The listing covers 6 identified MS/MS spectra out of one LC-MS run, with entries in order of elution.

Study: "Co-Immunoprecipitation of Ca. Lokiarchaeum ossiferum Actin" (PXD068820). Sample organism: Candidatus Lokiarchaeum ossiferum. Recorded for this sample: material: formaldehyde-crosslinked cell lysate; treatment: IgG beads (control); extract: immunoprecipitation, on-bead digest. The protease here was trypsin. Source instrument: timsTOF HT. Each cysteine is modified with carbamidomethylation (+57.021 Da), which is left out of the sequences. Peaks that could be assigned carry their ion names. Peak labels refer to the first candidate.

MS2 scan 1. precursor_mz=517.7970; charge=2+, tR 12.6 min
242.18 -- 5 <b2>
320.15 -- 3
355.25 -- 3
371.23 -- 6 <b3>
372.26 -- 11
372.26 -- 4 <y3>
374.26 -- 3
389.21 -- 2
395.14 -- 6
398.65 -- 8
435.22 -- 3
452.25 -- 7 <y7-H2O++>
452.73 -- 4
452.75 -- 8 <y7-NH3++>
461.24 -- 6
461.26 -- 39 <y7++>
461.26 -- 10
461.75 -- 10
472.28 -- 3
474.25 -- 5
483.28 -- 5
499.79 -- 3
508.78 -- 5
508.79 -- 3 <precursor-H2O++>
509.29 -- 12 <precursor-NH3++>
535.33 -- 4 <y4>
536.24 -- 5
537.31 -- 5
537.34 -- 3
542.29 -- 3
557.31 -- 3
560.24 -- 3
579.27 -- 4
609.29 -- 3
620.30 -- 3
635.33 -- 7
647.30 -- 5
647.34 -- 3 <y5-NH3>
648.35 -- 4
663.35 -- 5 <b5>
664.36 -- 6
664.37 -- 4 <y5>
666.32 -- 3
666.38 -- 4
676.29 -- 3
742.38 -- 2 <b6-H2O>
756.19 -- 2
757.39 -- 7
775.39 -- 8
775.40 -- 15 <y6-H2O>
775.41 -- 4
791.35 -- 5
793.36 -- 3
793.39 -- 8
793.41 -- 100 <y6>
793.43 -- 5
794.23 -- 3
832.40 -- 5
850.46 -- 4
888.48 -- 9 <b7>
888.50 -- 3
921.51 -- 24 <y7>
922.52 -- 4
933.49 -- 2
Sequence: IKEEYPKK
Probability correct: 0.99
Could also be: none
Modified residues: none; Neutral mass: 1033.579 Da

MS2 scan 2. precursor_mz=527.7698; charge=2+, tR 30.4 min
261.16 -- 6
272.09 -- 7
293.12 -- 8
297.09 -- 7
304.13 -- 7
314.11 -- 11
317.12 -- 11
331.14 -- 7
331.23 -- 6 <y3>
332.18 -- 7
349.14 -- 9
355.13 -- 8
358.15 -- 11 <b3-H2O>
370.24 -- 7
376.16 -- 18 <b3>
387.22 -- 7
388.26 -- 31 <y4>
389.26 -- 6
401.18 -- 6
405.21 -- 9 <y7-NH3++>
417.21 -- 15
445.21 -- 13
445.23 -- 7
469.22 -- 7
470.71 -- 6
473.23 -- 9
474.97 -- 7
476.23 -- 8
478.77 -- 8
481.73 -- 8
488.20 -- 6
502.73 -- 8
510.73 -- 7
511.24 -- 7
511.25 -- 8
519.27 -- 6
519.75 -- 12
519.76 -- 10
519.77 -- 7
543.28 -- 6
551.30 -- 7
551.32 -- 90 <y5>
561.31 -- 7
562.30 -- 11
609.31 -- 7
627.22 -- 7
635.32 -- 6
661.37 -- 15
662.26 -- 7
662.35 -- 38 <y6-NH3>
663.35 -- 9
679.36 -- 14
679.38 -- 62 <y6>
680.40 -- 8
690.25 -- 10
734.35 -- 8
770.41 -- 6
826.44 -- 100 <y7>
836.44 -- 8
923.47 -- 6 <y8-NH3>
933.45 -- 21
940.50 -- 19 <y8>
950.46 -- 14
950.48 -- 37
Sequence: NNFQYGLAK
Probability correct: 0.99
Could also be: none
Modified residues: none; Neutral mass: 1053.525 Da

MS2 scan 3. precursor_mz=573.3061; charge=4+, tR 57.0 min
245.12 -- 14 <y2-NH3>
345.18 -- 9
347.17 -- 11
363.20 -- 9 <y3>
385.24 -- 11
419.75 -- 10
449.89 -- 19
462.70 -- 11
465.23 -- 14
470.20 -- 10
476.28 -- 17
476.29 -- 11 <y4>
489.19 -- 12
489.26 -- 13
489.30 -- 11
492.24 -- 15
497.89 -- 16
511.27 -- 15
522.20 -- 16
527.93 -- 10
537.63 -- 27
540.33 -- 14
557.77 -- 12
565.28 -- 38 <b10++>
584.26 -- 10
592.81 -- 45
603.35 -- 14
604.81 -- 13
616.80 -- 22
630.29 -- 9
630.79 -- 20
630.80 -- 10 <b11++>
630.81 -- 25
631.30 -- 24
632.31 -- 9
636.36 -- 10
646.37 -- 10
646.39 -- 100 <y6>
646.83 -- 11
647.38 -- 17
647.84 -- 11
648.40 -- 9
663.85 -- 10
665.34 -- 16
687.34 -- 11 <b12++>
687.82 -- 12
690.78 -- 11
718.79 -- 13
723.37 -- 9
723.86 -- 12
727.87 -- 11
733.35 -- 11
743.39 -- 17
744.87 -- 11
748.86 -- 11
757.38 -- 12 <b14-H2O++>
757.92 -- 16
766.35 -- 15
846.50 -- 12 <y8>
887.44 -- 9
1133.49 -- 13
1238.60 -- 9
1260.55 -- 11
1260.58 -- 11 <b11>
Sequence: KETKPEDFPGMIASIGILTSR
Probability correct: 0.90
Could also be: none
Modified residues: none; Neutral mass: 2289.195 Da

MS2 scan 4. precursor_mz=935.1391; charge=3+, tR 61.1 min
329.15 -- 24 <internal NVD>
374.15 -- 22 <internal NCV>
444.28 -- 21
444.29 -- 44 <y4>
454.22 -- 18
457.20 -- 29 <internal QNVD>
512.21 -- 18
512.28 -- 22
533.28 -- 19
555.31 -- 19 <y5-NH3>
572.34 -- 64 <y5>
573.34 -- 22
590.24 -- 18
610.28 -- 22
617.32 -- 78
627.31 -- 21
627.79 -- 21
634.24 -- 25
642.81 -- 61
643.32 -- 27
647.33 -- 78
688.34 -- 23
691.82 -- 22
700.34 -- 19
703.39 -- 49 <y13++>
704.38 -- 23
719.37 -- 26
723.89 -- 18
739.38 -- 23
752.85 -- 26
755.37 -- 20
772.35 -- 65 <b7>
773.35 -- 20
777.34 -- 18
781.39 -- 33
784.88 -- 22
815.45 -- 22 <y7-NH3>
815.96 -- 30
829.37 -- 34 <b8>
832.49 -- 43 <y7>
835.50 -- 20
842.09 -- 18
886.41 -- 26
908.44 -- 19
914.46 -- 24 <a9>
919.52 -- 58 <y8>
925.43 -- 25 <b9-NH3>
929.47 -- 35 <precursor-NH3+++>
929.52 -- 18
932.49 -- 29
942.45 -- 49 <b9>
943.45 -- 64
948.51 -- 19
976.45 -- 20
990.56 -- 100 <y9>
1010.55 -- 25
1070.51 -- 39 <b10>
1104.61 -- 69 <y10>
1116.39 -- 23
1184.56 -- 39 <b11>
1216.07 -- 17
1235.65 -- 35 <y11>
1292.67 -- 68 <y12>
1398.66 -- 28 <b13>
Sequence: MIGPNCVGIQNVDIGMNASFIQSPIK
Probability correct: 0.99
Could also be: none
Modified residues: only the fixed ones; Neutral mass: 2802.395 Da

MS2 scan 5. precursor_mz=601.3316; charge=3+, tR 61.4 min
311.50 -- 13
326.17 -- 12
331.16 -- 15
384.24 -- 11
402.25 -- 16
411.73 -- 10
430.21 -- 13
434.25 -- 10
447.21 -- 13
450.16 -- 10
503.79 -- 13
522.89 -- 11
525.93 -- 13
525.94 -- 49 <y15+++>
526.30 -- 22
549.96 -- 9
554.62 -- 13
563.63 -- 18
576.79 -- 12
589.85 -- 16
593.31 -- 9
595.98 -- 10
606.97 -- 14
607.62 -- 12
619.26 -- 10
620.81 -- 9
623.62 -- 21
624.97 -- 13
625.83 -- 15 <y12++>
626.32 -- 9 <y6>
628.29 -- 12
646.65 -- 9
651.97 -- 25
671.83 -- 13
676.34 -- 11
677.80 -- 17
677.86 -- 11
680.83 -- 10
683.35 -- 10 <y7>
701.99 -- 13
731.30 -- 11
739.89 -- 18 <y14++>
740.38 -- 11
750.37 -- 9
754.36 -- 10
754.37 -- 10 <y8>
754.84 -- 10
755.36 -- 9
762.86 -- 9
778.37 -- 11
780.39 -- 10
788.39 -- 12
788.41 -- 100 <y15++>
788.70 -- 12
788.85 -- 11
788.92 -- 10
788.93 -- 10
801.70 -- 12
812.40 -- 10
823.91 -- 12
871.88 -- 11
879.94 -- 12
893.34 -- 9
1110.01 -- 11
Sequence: ILPDIVFHLAGFSSASK
Probability correct: 0.90
Could also be: none
Modified residues: none; Neutral mass: 1800.973 Da

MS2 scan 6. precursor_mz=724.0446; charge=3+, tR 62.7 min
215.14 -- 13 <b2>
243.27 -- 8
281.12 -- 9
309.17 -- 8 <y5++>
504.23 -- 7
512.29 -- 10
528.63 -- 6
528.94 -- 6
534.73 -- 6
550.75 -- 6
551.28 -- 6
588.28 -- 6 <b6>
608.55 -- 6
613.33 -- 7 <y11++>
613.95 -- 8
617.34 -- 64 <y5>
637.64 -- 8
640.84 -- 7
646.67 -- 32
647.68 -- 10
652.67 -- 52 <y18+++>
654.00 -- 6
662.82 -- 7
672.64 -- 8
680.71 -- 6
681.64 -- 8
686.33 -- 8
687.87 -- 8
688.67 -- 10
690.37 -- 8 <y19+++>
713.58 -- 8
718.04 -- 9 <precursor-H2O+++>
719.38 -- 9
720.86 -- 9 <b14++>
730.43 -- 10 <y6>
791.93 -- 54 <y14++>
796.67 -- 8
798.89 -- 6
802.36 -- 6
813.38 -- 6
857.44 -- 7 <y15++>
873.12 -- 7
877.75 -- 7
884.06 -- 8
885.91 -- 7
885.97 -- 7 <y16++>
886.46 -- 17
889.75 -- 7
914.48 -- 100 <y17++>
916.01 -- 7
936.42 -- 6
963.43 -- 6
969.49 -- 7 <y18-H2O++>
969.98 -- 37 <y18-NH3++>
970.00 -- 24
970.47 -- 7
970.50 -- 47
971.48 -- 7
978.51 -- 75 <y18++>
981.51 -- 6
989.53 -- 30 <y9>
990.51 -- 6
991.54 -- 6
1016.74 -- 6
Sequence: TIQGGMPIFHVGMAIPMITR
Probability correct: 0.90
Could also be: none
Modified residues: none; Neutral mass: 2169.112 Da